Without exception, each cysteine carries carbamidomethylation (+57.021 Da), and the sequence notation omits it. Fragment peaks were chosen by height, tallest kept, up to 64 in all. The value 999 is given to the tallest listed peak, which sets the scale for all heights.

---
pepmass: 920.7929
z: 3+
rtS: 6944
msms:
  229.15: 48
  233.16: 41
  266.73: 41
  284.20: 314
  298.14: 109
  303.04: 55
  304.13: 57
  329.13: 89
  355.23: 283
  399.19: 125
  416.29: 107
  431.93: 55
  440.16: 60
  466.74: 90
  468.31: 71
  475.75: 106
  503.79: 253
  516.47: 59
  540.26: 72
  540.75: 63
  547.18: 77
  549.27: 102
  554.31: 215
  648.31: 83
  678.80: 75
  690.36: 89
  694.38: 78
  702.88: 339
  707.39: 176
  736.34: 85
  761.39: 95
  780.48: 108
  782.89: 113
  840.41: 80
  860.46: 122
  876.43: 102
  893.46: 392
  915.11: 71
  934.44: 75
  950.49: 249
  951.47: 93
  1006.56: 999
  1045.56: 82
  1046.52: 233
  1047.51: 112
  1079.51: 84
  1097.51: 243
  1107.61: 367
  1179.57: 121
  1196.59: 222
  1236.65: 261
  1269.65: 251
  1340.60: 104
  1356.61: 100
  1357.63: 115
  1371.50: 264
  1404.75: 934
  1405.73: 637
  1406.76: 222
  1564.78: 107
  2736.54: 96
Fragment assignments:
y4	416.29
y8	780.48
y10	1006.56
y10^2	503.79
y11	1107.61
y11^2	554.31
y12	1236.65
y14	1404.75
y14^2	702.88
y15	1564.78
y15^2	782.89
y18^2	934.44
y23^3	840.41
b6	707.39
b7	893.46
b8	950.49
b8^2	475.75
b9	1097.51
b9^2	549.27
b10	1196.59
b11	1356.61
b11^2	678.80
y2-NH3	229.15
y14-NH3^2	694.38
b6-NH3	690.36
b7-NH3	876.43
b8-H2O^2	466.74
b9-H2O	1079.51
b9-H2O^2	540.26
b9-NH3^2	540.75
b10-NH3	1179.57
prec-NH3^3	915.11
internal GM(ox)V	304.13
internal CPA	329.13
internal PAET	399.19
Peptide: QLHNTLWGM(ox)VCPAETPEGHAVGLVK 0.90
Modified residues: oxidation on M9
Elemental formula: C121H190N34O36S2
Mass error: +1.6 ppm
Matched intensity: 64%
Bonds covered: 12 of 24
From protein: DNA-directed RNA polymerase II subunit RPB2 (POLR2B, P30876)
Position in protein: 500-524
Protein's organism: Homo sapiens
Residues the ladder does not order: Q1-L2, H3-L6, P12-A13, P16-E17, G18-V21, G22-K25

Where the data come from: Species of origin: Homo sapiens. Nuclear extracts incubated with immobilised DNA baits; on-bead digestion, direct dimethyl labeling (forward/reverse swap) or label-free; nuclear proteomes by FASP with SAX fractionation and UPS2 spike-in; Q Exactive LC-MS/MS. Recorded for this sample: strain: K562; treatment: none (nuclear proteome); extract: nuclear extract, FASP digest; method: label-free, SAX fractionation; fraction: SAX pH 5. Protein digestion was performed with trypsin. Fragmentation technique: HCD.